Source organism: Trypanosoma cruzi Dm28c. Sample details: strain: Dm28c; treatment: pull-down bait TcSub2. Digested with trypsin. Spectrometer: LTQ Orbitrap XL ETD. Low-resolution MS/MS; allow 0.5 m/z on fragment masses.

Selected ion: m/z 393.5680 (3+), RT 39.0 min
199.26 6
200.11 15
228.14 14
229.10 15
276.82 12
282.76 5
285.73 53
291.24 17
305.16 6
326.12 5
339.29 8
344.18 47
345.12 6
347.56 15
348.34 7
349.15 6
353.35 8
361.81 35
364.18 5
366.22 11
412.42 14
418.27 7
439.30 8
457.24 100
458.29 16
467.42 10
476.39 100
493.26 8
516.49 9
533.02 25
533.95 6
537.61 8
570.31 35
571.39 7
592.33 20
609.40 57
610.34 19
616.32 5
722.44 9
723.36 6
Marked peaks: 344.18 -> y3 +THS | 457.24 -> y4 +L | 229.10 -> y4(2+) | 570.31 -> y5 +L | 285.73 -> y5(2+) | 364.18 -> y7(2+) +GV | 412.42 -> y8(2+) +P | 476.39 -> y9(2+) +K | 533.02 -> y10(2+) +L | 228.14 -> b2 +NL | 609.40 -> b6 | 305.16 -> b6(2+) | 722.44 -> b7 +L | 361.81 -> b7(2+) | 418.27 -> b8(2+) +L | 537.61 -> b10(2+) +TH | 439.30 -> y4-H2O | 276.82 -> y5-H2O(2+) | 467.42 -> y9-H2O(2+) | 339.29 -> b3-NH3 | 493.26 -> b5-NH3 | 592.33 -> b6-NH3 | 200.11 -> a2 | 458.29 -> y4 M+1 | 571.39 -> y5 M+1 | 610.34 -> b6 M+1 | 723.36 -> b7 M+1
Rank 1: NLKPGVLLTHS
Estimated probability: 99%
Modifications: none | Calculated monoisotopic mass: 1177.6819 Da | Precursor mass error: +0.2 ppm | Explained intensity: 86% | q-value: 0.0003 | Observed mass: 1177.682 Da